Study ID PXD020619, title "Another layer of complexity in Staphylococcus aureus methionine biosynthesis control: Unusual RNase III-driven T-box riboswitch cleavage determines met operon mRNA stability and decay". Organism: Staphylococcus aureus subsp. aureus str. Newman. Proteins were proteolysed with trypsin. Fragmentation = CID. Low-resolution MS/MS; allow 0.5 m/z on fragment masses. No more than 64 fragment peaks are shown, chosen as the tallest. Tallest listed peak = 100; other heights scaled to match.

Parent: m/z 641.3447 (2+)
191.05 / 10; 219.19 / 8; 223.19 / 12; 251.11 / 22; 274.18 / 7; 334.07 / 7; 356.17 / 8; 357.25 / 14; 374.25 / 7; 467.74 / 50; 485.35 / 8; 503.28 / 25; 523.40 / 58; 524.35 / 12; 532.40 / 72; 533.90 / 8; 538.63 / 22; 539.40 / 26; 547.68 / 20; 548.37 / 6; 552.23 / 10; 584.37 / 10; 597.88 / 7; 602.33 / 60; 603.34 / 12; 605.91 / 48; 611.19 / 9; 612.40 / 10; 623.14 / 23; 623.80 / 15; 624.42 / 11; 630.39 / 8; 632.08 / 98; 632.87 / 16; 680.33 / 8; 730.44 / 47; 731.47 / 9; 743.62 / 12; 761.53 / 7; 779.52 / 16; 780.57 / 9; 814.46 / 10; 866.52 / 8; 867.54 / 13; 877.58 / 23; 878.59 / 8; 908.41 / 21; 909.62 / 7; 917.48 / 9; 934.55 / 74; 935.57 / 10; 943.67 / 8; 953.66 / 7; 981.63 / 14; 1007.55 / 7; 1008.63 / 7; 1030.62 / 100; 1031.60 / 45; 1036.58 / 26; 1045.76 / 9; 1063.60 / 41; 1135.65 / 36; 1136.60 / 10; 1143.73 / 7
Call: AFEGFKVEQVK, probability 99%
Mods: none; Chemical formula: C60H92N14O17; Calculated mass: 1280.6765 Da; Precursor error: -1.3 ppm; Backbone bonds with an ion: 10 of 10; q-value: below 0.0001; Source protein: 2,3-bisphosphoglycerate-independent phosphoglycerate mutase (gpmI, P64269); Position in protein: 272-282; Measured neutral mass: 1280.675 Da
Ions assigned: 191.05 (a2) | 219.19 (b2) | 356.17 (y3-H2O) | 357.25 (y3-NH3) | 374.25 (y3) | 467.74 (y8^2) | 485.35 (y4-H2O) | 503.28 (y4) | 532.40 (y9^2) | 552.23 (b5) | 584.37 (y5-H2O) | 602.33 (y5) | 603.34 (y5 13C) | 605.91 (y10^2) | 632.08 (precursor-H2O^2) | 680.33 (b6) | 730.44 (y6) | 731.47 (y6 13C) | 761.53 (b7-H2O) | 779.52 (b7) | 780.57 (b7 13C) | 877.58 (y7) | 878.59 (y7 13C) | 908.41 (b8) | 934.55 (y8) | 935.57 (y8 13C) | 1008.63 (a9) | 1036.58 (b9) | 1063.60 (y9) | 1135.65 (b10) | 1136.60 (b10 13C)